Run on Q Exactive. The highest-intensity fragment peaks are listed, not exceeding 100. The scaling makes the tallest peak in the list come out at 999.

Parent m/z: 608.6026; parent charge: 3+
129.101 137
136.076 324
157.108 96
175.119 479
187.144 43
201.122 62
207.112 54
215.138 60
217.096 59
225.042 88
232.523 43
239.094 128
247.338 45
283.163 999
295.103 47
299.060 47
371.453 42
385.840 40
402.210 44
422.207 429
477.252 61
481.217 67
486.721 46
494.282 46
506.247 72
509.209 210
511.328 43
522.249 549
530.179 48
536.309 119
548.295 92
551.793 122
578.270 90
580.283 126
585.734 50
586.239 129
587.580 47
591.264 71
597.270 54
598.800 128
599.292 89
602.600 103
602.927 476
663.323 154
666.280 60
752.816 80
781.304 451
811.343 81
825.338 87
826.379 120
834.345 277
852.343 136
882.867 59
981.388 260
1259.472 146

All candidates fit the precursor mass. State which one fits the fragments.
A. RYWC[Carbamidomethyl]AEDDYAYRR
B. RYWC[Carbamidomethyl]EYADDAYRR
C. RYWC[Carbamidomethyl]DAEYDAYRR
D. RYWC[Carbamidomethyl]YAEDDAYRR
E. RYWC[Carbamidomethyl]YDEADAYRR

Option C.

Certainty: almost certain, 99%
Fragment matches:
175.12	y1
494.28	y3
283.16	y4++
422.21	y6++
486.72	y7++
522.25	y8++
752.82	y11++
834.35	y12++
506.25	b3
666.28	b4
781.30	b5
852.34	b6
981.39	b7
1259.47	b9
825.34	b12++
157.11	y1-H2O
477.25	y3-NH3
548.30	y4-NH3
663.32	y5-NH3
826.38	y6-NH3
602.60	prec-H2O+++
602.93	prec-NH3+++
136.08	immonium Y